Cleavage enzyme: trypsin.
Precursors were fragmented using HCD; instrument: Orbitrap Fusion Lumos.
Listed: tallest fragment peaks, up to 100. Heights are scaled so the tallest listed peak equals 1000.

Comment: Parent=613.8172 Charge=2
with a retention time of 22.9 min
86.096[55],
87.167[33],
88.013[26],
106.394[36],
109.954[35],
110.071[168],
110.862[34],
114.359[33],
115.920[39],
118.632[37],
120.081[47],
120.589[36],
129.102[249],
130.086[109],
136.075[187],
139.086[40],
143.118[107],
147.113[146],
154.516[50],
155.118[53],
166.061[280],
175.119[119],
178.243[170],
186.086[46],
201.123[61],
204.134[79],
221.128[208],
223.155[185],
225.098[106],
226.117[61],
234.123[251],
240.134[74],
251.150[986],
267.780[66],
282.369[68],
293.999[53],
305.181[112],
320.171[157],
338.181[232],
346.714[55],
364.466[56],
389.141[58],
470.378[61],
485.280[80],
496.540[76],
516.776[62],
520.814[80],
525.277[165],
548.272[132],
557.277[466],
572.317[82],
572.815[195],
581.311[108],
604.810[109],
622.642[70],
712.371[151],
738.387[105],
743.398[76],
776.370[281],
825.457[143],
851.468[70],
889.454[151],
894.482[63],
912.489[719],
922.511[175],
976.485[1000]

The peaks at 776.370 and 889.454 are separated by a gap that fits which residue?
The gap equals 113.084 and corresponds to leucine or isoleucine (L/I), which has a residue mass of 113.084.

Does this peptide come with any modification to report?
Yes, this peptide has oxidation on M6.

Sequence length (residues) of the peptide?
Length: 11 residues.

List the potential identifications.
LHSIGM(+15.99)SPNVR 99%

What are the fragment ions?
175.119 [y1], 485.280 [y4], 572.317 [y5], 776.370 [y7], 889.454 [y8], 976.485 [y9], 557.277 [y10^2+], 251.150 [b2], 338.181 [b3], 712.371 [y7-64], 825.457 [y8-64], 912.489 [y9-64], 525.277 [y10-64^2+], 548.272 [y10-18^2+], 320.171 [b3-18], 223.155 [a2], 604.810 [parent-18^2+], 201.123 [internal SI], 225.098 [internal HS], 86.096 [immonium L/I], 110.071 [immonium H]

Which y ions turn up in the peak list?
y1, y4, y5, y7, y8, y9 and y10.

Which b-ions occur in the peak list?
b2 and b3.